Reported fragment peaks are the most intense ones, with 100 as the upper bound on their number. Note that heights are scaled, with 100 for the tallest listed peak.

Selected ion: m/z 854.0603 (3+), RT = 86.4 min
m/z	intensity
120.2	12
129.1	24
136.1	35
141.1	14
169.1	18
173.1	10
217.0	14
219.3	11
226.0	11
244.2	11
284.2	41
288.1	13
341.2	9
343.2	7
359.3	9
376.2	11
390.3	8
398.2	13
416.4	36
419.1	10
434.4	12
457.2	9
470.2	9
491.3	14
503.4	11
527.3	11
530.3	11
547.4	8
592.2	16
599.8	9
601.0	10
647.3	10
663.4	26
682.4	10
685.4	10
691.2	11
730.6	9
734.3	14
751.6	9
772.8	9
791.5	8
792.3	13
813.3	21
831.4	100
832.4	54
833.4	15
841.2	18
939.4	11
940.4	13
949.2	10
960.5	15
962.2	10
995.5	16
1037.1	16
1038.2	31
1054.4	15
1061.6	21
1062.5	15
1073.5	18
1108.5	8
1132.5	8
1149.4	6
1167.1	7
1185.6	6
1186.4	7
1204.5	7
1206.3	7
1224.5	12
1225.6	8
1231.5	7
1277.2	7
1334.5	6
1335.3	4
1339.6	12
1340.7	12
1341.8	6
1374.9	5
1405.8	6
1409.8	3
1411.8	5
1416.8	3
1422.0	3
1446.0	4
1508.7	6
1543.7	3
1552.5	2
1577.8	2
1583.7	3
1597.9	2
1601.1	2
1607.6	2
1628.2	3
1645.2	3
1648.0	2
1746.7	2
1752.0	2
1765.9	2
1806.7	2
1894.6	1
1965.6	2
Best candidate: FSAQGMGIFNPADYTEPAATDATGK [99%]
Modified residues: none | Matched intensity: 47% | Cleavages seen: 13 of 24
Fragment annotation: 376.2 y4, 592.2 y6, 663.4 y7, 734.3 y8, 831.4 y9, 416.4 y9++, 960.5 y10, 1061.6 y11, 1224.5 y12, 1339.6 y13, 434.4 b4, 792.3 b8, 939.4 b9, 527.3 b10++, 129.1 y1-H2O, 359.3 y4-NH3, 217.0 b2-H2O, 1132.5 b11-H2O, 1204.5 b12-NH3, 1583.7 b15-NH3, 940.4 b18-H2O++, 288.1 b3-H2O or y3-NH3, 491.3 y5 or b5, 120.2 Imm-F, 136.1 Imm-Y, 832.4 y9 isotope, 1062.5 y11 isotope, 1225.6 y12 isotope, 1340.7 y13 isotope

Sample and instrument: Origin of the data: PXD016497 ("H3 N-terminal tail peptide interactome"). This one is from Xenopus laevis. Recorded for this sample: material: egg extract; extract: biotinylated H3.3 N-terminal tail peptide pull-down, streptavidin beads. Proteins were cut into peptides with trypsin. Data were collected with HCD fragmentation on Orbitrap Fusion. MS2 resolution: low (0.5 m/z tolerance).